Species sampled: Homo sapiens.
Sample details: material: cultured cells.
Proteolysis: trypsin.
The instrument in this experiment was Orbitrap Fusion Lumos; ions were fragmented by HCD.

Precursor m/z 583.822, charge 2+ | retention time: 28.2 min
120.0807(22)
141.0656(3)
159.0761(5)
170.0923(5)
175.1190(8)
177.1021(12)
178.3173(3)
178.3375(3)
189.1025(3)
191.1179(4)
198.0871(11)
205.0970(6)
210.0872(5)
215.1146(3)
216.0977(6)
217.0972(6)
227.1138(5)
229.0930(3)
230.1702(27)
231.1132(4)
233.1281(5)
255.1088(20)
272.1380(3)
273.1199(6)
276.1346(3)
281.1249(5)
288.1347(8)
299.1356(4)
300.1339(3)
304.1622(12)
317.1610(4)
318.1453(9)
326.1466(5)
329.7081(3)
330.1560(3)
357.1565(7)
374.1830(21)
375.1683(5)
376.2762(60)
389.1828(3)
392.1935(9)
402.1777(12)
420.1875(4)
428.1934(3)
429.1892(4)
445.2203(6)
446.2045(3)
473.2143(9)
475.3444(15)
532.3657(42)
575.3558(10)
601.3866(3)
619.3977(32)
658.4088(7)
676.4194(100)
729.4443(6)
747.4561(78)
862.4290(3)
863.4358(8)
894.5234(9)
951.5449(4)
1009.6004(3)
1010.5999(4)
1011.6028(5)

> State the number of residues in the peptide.
Peptide length = 11 residues.

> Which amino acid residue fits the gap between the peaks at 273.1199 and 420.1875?
The step is 147.0676; phenylalanine (F) has residue mass 147.0684 and matches it.

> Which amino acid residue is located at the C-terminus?
That is lysine (K).

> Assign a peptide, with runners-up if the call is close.
GGTGFAGSGVK[TMT6plex]
ID confidence: 0.99

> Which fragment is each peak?
y1 +K[TMT6plex]: 376.2762
y2 +V: 475.3444
y3 +G: 532.3657
y4 +S: 619.3977
y5 +G: 676.4194
y6 +A: 747.4561
y7 +F: 894.5234
y8 +G: 951.5449
b3 +GGT: 216.0977
b4 +G: 273.1199
b5 +F: 420.1875
y4-18: 601.3866
y5-18: 658.4088
y5-18^2: 329.7081
y6-18: 729.4443
b3-18: 198.0871
b4-18: 255.1088
b5-18: 402.1777
b6-18: 473.2143
a5: 392.1935
int GT-18: 141.0656
int GT: 159.0761
int GF-28: 177.1021
int GF: 205.0970
int GFA: 276.1346
immonium F: 120.0807
cleaved tag: 230.1702

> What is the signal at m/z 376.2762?
It is y1 at m/z 376.2762: the last residue (K), charge 1+.

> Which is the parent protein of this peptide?
Nitric oxide synthase-interacting protein (NOSIP, Q9Y314), residues 279 to 289.

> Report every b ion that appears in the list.
b3, b4 and b5.

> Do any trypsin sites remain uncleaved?
None were missed.